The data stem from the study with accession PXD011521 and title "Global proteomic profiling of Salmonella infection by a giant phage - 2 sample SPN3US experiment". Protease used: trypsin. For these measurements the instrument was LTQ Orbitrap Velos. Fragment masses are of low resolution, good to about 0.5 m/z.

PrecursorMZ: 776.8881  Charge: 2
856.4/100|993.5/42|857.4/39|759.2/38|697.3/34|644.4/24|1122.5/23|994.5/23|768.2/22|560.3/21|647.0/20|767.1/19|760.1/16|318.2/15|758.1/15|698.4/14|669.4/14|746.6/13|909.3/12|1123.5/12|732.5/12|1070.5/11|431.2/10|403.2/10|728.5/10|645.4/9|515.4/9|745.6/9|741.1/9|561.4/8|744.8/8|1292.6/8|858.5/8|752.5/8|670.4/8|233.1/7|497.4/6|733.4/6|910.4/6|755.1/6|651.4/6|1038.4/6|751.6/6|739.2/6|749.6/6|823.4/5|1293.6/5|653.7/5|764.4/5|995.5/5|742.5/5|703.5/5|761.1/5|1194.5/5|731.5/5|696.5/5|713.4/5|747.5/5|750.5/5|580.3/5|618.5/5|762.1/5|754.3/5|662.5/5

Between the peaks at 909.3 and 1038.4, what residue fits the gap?
It works out to 129.1, which fits glutamate (E) (residue mass 129.0).

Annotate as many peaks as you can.
515.4 -> y(5), 644.4 -> y(6) +E, 759.2 -> y(7) +D, 856.4 -> y(8) +P, 993.5 -> y(9) +H, 1122.5 -> y(10) +E, 618.5 -> y(11)++ +I, 1292.6 -> y(12) +G, 647.0 -> y(12)++, 728.5 -> y(13)++ +Y, 318.2 -> b(3) +(+26)-AYG, 431.2 -> b(4) +I, 560.3 -> b(5) +E, 697.3 -> b(6) +H, 909.3 -> b(8) +PD, 1038.4 -> b(9) +E, 1194.5 -> b(11) +GV, 742.5 -> y(7)-NH3, 233.1 -> a(2), 403.2 -> a(4), 669.4 -> a(6), 768.2 -> precursor-H2O++, 561.4 -> b(5) iso1, 645.4 -> y(6) iso1, 698.4 -> b(6) iso1, 760.1 -> y(7) iso1, 857.4 -> y(8) iso1, 910.4 -> b(8) iso1, 994.5 -> y(9) iso1, 1123.5 -> y(10) iso1, 1293.6 -> y(12) iso1

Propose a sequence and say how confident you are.
(+26)-AYGIEHPDEGVALR [85%]